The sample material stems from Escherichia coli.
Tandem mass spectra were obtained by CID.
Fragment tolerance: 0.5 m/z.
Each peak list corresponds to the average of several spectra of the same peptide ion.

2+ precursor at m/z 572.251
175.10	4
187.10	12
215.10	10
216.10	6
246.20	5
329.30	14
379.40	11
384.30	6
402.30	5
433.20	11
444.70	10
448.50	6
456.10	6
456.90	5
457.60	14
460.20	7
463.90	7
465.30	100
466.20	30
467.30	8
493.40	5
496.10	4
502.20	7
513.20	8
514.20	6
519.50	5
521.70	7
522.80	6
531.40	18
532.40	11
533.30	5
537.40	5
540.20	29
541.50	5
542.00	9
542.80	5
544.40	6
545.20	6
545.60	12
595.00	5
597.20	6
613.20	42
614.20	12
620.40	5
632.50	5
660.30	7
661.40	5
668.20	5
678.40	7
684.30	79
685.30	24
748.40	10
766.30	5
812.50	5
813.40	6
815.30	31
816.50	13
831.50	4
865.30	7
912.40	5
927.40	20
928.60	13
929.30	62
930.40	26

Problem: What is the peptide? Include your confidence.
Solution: TLNMAM[Oxidation]SGM[Oxidation]R (very high, 99%)

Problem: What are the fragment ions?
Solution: y(8)^2 = 465.30, y(6) = 684.30, y(8) = 929.30, y(5) = 613.20, y(7) = 815.30, y(4) = 466.20, y(8) iso1 = 930.40, y(6) iso1 = 685.30, b(5) = 531.40, b(3) = 329.30, a(2) = 187.10, y(5) iso1 = 614.20, b(2) = 215.10, y(4) iso1 = 467.30, b(5)-H2O = 513.20, b(6) = 678.40, y(9)^2 = 521.70, b(4) = 460.20, b(6)-H2O = 660.30, y(8)-NH3 = 912.40, y(1) = 175.10

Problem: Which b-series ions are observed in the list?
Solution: b2, b3, b4, b5 and b6.

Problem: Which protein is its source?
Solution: Transcription-repair-coupling factor (mfd, P30958), residues 762 to 771.

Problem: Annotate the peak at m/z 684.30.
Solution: You are looking at y(6) at m/z 684.30, which corresponds to the last 6 residues (AMSGMR), charge 1+.

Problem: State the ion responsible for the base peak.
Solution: The annotation at m/z 465.30 is y(8)^2, which stands for the last 8 residues (NMAMSGMR), charge 2+.